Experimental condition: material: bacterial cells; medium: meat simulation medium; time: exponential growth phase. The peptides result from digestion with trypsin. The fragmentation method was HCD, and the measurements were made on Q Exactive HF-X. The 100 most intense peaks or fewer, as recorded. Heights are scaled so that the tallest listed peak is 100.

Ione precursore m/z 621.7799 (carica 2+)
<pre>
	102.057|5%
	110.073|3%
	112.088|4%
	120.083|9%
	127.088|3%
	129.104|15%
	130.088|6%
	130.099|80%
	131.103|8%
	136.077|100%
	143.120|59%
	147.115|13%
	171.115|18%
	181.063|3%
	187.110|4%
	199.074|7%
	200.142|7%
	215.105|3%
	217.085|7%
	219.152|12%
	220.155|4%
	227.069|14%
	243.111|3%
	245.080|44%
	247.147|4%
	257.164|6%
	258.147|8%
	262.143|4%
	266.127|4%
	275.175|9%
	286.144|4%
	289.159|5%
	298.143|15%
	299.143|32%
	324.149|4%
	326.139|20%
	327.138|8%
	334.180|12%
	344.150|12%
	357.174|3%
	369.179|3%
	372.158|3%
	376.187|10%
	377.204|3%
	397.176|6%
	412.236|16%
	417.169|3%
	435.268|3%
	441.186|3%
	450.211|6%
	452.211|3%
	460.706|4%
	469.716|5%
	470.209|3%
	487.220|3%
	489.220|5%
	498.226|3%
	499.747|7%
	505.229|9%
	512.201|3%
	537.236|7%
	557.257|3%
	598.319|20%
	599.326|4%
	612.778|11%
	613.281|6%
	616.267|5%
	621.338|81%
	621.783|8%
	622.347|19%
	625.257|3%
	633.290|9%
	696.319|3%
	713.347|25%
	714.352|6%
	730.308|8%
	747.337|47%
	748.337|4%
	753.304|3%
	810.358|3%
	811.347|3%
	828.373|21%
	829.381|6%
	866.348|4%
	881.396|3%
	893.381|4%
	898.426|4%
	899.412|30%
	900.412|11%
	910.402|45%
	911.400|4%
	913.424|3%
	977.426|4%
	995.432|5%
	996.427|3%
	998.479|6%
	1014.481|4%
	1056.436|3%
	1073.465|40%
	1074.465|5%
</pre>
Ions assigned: 147.12 y1, 275.18 y2, 412.24 y3, 598.32 y4, 713.35 y5, 357.17 y5^2+, 828.37 y6, 899.41 y7, 450.21 y7^2+, 998.48 y8, 499.75 y8^2+, 557.26 y9^2+, 245.08 b2, 344.15 b3, 129.10 y1-H2O, 130.09 y1-NH3, 257.16 y2-H2O, 258.15 y2-NH3, 696.32 y5-NH3, 810.36 y6-H2O, 811.35 y6-NH3, 881.40 y7-H2O, 227.07 b2-H2O, 326.14 b3-H2O, 397.18 b4-H2O, 512.20 b5-H2O, 102.06 a1, 217.09 a2, 612.78 parent-H2O^2+, 621.78 parent^2+, 286.14 int DVA, 452.21 int WHQ, 110.07 immonium H, 599.33 y4 isotope, 613.28 parent-H2O^2+ isotope, 714.35 y5 isotope, 829.38 y6 isotope, 900.41 y7 isotope
Peptide call: EDVADN(+0.98)WHQK
Confidence in the match: 0.99
Precursor error: +11.2 ppm
Bonds covered: 9 of 9
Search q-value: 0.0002
From protein: Aspartyl/glutamyl-tRNA(Asn/Gln) amidotransferase subunit C (gatC, A0AB35G1W9)
Position in protein: 67-76
Species: Leuconostoc gelidum
Observed mass: 1241.545 Da
Order not shown by the fragments: none